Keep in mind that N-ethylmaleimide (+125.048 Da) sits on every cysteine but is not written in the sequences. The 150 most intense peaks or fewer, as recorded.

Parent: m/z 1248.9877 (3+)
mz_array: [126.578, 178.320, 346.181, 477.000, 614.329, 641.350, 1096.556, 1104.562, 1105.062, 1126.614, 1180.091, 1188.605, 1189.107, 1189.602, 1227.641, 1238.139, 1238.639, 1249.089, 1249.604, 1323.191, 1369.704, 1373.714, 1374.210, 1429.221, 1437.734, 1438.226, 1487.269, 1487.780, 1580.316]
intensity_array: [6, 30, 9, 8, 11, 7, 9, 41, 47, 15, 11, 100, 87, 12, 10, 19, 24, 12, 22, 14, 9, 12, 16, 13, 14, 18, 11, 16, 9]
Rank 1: TLMLQNAVQTGLVPAPGQNGGQTQITPQQRPMLEK
Conf.: 90%
Precursor error: -1.0 ppm
Cleavages seen: 10 of 34
Protein: BY PROTMAP: gi|472583875|gb|EMS21491.1| ARID/BRIGHT DNA-binding domain containing protein [Rhodosporidium toruloides NP11] gi|647403639|emb|CDR49728.1| RHTO0S31e00254g1_1 [Rhodosporidium toruloides] (FGENESH: predicted gene_16.57, A0A0K3CRP0)
Protein positions: 213-247
Order not shown by the fragments: T1-M3, L4-A7, G11-L12, P14-A15, P16-I25, P27-K35
Peaks accounted for: 346.181 [b3], 614.329 [y10++], 1104.562 [y20++], 1105.062 [y20++ isotope], 1126.614 [y9], 1180.091 [y22-NH3++], 1188.605 [y22++], 1189.107 [y22++ isotope], 1189.602 [y22++ 2nd isotope], 1227.641 [y10], 1238.139 [y23++], 1238.639 [y23++ isotope], 1323.191 [y25++], 1373.714 [y26++], 1374.210 [y26++ isotope], 1429.221 [y27-NH3++], 1437.734 [y27++], 1438.226 [y27++ isotope], 1487.269 [y28++], 1487.780 [y28++ isotope]

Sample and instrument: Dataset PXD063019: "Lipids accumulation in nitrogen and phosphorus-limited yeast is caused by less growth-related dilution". Organisms in this study: Yarrowia lipolytica and Rhodotorula toruloides. Experimental condition: strain: IFO0880; material: cells; method: label-free data-dependent acquisition, Orbitrap Fusion Lumos. Peptides were generated by digestion with trypsin. Precursors were fragmented using HCD.